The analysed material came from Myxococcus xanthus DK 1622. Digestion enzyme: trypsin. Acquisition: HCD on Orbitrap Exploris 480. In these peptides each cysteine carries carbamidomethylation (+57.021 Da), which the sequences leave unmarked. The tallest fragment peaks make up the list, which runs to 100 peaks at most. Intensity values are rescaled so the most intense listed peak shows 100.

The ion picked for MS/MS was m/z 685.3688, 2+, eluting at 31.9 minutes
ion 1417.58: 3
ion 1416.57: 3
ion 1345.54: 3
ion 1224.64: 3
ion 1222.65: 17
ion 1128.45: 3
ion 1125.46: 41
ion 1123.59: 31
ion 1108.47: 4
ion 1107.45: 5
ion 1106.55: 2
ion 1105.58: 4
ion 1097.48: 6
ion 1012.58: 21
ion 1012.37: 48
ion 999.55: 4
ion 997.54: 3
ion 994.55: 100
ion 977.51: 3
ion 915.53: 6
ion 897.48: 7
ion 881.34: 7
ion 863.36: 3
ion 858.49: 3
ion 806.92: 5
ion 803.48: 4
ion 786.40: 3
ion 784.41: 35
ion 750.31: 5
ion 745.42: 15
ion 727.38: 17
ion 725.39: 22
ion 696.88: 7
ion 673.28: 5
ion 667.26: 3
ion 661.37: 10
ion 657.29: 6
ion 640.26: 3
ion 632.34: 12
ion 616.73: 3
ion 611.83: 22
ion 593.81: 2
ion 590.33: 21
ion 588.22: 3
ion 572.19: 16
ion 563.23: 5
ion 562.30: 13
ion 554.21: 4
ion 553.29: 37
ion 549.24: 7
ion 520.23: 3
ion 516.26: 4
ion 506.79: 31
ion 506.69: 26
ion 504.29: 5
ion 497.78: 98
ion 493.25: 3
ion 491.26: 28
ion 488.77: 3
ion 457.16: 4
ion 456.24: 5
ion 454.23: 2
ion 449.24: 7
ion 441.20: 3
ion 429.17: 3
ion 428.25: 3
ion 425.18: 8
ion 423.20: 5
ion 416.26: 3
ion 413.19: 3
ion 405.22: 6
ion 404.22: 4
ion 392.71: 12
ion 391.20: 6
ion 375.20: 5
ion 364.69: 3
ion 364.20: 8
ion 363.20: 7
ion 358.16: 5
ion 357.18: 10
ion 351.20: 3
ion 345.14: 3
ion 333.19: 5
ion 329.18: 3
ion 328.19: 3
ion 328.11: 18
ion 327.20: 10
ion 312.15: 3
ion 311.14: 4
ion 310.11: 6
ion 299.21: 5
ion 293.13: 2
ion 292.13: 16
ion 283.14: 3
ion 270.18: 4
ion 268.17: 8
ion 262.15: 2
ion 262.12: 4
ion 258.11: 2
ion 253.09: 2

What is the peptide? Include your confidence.
DLEPGIITDLAGR
Probability: 99%

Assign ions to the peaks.
y10-H2O (994.55), y10++ (506.79), y10 (1012.58), y7 (745.42), y6 (632.34), y9 (915.53), b3 (358.16), y8 (858.49), y4 (416.26)
Further peaks fit a co-eluting peptide: MMGHDLPDDLYGAVVEPLGHVSAASR, 4+, precursor 685.08. Ions: y2 (262.15), y4 (404.22), y5 (491.26), b5 (572.19), y6 (590.33), y7 (727.38), y8 (784.41), y11 (1123.59), b10 (1125.46), y12 (1222.65)